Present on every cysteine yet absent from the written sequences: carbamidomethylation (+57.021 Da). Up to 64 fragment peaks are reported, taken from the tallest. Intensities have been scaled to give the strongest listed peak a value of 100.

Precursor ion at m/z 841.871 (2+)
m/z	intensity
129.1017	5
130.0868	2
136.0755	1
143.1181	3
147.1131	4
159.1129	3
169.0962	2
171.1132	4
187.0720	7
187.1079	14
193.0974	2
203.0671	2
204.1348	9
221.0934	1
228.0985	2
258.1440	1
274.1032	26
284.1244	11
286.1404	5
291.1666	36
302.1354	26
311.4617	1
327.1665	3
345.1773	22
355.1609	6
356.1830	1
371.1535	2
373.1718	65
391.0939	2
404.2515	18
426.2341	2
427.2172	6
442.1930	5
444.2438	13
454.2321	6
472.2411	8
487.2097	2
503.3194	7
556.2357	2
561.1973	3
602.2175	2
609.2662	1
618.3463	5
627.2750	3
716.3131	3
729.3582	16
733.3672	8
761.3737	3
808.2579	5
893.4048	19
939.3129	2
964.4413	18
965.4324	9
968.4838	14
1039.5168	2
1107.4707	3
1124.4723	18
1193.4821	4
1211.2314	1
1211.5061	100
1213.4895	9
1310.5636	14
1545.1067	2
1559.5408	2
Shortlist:
1) VSDAVSCACDDVISGK, probability 99%
Calculated mass: 1681.7287 Da
Matched intensity: 81%
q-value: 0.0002
Organism: Drosophila melanogaster
Residues whose order the peaks leave open: V1-S2
Assigned peaks: 1211.5061 -> y11, 373.1718 -> b4, 291.1666 -> y3, 274.1032 -> int SDA, 302.1354 -> b3, 345.1773 -> a4, 893.4048 -> y8, 964.4413 -> y9, 1124.4723 -> y10, 404.2515 -> y4, 187.1079 -> b2, 1310.5636 -> y12, 444.2438 -> a5, 284.1244 -> b3-H2O, 204.1348 -> y2, 733.3672 -> y7, 472.2411 -> b5, 503.3194 -> y5, 187.0720 -> int DA, 355.1609 -> b4-H2O, 454.2321 -> b5-H2O, 618.3463 -> y6, 129.1017 -> y1-H2O, 286.1404 -> int DAV, 171.1132 -> int AV, 147.1131 -> y1, 159.1129 -> a2, 143.1181 -> int AV-CO, 391.0939 -> int CDD, 169.0962 -> b2-H2O, 203.0671 -> int SD, 130.0868 -> y1-NH3, 258.1440 -> int AVS

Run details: Sampled organism(s): Drosophila melanogaster. Proteins were proteolysed with trypsin. Run on Q Exactive.